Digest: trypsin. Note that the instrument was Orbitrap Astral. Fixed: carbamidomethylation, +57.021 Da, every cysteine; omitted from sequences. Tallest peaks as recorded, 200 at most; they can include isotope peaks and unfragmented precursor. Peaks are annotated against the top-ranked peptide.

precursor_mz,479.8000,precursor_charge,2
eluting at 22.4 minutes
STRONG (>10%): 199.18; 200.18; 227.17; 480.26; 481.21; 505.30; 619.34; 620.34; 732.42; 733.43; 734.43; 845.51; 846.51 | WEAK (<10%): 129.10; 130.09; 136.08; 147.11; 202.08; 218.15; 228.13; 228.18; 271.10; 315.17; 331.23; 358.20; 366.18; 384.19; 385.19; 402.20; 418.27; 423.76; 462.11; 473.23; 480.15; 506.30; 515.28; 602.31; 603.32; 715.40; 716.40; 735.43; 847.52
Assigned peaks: 147.11 is y1 +K, 218.15 is y2 +A, 331.23 is y3 +L, 418.27 is y4 +S, 505.30 is y5 +S, 619.34 is y6 +N, 732.42 is y7 +I, 845.51 is y8 +L, 227.17 is b2 +LL, 129.10 is y1-H2O, 130.09 is y1-NH3, 602.31 is y6-NH3, 715.40 is y7-NH3, 358.20 is y7-NH3++, 199.18 is a2, 202.08 is int(NS), 228.13 is int(IN), 315.17 is int(INS), 402.20 is int(INSS), 200.18 is a2 isotope, 228.18 is b2 isotope, 506.30 is y5 isotope, 603.32 is y6-NH3 isotope, 620.34 is y6 isotope, 716.40 is y7-NH3 isotope, 733.43 is y7 isotope, 734.43 is y7 2nd isotope, 735.43 is y7 3rd isotope, 846.51 is y8 isotope, 847.52 is y8 2nd isotope
Match: LLINSSLAK, 99%
Formula: C43H79N11O13
Monoisotopic mass: 957.5859 Da
Precursor error: -0.5 ppm
Explained intensity: 89%
Backbone bonds with an ion: 8 of 8
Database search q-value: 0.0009
Order not shown by the fragments: none